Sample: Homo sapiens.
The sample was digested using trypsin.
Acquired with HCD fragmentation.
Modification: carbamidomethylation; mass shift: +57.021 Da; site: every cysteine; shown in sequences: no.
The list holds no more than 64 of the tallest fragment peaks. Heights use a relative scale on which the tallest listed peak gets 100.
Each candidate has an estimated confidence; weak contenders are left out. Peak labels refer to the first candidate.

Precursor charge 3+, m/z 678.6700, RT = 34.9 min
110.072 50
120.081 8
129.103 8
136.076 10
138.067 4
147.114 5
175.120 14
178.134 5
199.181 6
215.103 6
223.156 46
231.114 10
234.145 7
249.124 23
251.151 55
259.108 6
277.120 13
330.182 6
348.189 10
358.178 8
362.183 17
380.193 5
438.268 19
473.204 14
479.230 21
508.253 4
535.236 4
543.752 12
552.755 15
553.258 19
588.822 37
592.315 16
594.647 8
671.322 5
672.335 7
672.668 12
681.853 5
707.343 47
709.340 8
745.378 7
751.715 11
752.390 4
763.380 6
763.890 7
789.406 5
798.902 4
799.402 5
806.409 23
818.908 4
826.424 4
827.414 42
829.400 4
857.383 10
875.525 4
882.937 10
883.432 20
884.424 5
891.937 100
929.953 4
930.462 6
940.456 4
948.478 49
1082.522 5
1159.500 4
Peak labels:
- 251.151: b2
- 110.072: immonium H
- 223.156: a2
- 883.432: y15-H2O++
- 362.183: b3-H2O
- 175.120: y1
- 672.668: precursor-H2O+++
- 136.076: immonium Y
- 857.383: b8
- 380.193: b3
- 799.402: y13++
- 671.322: b6
- 508.253: b5
- 818.908: y14-H2O++
- 940.456: y16-NH3++
Best candidate: HLEGAYADWDVVM(ox)SRLR (0.90)
Modified residues: oxidation on M13 | Molecular formula: C89H136N26O27S | Monoisotopic mass: 2032.9789 Da | Mass error: +4.6 ppm | Matched intensity: 28% | From protein: Gamma-butyrobetaine dioxygenase (BBOX1, O75936) | Protein positions: 361-377 | Order not fixed by the main ion series: H1-L2, A7-D8, W9-L16